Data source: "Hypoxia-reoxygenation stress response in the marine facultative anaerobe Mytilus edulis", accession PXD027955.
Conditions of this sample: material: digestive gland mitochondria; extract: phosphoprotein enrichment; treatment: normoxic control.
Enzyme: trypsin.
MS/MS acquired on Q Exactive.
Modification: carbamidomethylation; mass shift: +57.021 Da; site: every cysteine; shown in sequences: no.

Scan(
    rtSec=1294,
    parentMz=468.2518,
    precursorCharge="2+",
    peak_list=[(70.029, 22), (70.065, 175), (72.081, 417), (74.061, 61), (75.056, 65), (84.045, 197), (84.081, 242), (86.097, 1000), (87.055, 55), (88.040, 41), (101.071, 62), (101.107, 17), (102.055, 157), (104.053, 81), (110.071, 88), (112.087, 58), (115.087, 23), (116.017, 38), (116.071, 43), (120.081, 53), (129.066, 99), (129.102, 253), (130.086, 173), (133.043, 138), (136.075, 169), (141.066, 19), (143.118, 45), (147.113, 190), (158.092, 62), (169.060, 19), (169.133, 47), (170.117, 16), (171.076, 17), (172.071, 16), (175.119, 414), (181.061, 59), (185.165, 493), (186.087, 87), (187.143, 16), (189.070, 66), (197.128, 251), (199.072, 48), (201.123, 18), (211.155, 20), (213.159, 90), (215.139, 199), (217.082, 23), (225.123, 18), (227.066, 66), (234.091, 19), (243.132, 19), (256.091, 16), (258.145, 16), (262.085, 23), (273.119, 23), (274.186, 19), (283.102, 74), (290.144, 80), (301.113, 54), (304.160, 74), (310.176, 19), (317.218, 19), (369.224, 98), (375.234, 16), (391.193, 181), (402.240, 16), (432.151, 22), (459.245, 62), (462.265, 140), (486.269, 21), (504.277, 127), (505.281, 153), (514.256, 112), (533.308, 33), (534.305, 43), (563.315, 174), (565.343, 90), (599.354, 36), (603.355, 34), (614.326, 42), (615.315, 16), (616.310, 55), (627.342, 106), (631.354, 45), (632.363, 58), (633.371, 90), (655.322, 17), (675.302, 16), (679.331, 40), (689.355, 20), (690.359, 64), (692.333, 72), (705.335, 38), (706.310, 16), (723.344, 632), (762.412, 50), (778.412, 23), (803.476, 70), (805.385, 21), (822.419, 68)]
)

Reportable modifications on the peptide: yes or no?
None.

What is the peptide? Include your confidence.
LVCTSTVR (confidence 0.99)

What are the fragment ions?
immonium V 72.081 | immonium T 74.061 | immonium L/I 86.097 | immonium R-NH3 112.087 | immonium C(cam) 133.043 | y1-NH3 158.092 | y1 175.119 | a2 185.165 | b2 213.159 | y2 274.186 | y3 375.234 | p-H2O(2+) 459.245 | y4 462.265 | y5 563.315 | y6-H2O 705.335 | y6 723.344 | y7-NH3 805.385 | y7 822.419

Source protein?
NBEA (MEDL_22140, A0A8S3RH47), residues 1153 to 1160.

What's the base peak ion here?
mz=86.097; ion=immonium L/I; description=the immonium ion of leucine or isoleucine

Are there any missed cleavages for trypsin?
Count: 0.

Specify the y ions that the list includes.
y1, y2, y3, y4, y5, y6 and y7.